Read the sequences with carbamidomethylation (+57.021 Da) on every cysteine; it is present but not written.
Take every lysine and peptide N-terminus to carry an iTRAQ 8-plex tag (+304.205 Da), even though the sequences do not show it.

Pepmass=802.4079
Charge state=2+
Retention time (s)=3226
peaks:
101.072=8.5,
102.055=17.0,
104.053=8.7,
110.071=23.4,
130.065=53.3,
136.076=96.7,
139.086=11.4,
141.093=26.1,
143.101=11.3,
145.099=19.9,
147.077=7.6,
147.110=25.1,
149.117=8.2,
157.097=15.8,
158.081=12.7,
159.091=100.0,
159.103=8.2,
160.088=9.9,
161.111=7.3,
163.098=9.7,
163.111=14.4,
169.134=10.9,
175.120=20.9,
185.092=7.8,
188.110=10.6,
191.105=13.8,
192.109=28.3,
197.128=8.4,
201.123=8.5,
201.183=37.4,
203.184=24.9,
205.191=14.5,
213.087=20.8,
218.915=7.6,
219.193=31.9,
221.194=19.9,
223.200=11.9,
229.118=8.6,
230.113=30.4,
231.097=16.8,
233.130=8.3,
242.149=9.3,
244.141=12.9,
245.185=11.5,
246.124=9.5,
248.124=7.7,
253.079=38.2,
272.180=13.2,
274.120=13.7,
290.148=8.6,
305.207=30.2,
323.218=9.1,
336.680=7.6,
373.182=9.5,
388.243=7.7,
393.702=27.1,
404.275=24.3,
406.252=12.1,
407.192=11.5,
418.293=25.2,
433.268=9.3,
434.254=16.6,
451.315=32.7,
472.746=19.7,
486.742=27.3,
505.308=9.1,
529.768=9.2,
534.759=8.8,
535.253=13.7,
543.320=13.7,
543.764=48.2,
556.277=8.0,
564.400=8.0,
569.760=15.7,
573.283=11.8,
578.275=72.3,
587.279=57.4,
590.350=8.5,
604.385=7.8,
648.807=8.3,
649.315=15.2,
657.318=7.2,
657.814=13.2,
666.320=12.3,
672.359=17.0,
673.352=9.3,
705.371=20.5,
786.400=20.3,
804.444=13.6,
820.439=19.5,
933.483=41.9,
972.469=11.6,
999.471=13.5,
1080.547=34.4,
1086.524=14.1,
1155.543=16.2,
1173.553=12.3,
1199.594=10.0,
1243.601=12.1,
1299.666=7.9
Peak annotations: 248.124 -> y2 +QT | 418.293 -> b1 +L | 590.350 -> b3 +GD | 705.371 -> b4 +D | 804.444 -> b5 +V | 933.483 -> b6 +E | 1080.547 -> b7 +F | 1243.601 -> b8 +Y | 102.055 -> y1-18 | 230.113 -> y2-18 | 231.097 -> y2-17 | 101.072 -> Imm-Q | 136.076 -> Imm-Y
Interpretation: LGDDVEFYIQT
Estimated confidence: 0.99
Modified residues: only the fixed ones
Formula: C66[13C]7H110N15[15N]O24
Theoretical neutral mass: 1602.8084 Da
Matched intensity: 18%
Bonds covered: 8 of 10
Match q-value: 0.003
Specificity: one end was not made by the enzyme
Order taken from the database: G2-D3, Q10-T11

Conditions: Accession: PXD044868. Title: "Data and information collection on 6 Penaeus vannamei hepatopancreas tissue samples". Source species: Penaeus vannamei. Conditions of this sample: material: hepatopancreas; treatment: white spot syndrome virus infection; time: 12 h post infection. Protein cleavage by trypsin. MS instrument: Q Exactive HF.